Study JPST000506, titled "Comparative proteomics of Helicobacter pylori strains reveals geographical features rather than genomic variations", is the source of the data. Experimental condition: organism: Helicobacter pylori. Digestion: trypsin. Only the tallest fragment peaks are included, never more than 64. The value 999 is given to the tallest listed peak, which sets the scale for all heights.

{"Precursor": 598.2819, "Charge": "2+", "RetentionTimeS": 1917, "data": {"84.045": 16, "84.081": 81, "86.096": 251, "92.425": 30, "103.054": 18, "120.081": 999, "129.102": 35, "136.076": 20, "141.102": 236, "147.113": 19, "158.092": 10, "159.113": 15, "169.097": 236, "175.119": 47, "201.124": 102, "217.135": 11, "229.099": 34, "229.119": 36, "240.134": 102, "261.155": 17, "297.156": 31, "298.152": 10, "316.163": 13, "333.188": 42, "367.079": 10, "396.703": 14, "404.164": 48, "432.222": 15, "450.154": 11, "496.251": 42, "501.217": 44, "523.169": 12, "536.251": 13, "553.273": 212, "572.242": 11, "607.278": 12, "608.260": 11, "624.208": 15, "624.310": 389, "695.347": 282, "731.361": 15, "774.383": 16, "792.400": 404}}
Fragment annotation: 86.096 imm(L/I), 120.081 imm(F), 136.076 imm(Y), 141.102 internal-PA-CO, 158.092 y1-NH3, 169.097 internal-PA, 175.119 y1, 229.099 a2, 240.134 internal-PAA, 297.156 internal-PAAG, 316.163 y3-NH3, 333.188 y3, 396.703 y8++, 404.164 b3, 496.251 y4, 501.217 b4, 536.251 y5-NH3, 553.273 y5, 607.278 y6-NH3, 624.310 y6, 695.347 y7, 774.383 y8-H2O, 792.400 y8
Best hit: C[+39.9949]LFPAAGYGTR (confidence 70%)
Observed mass: 1194.549 Da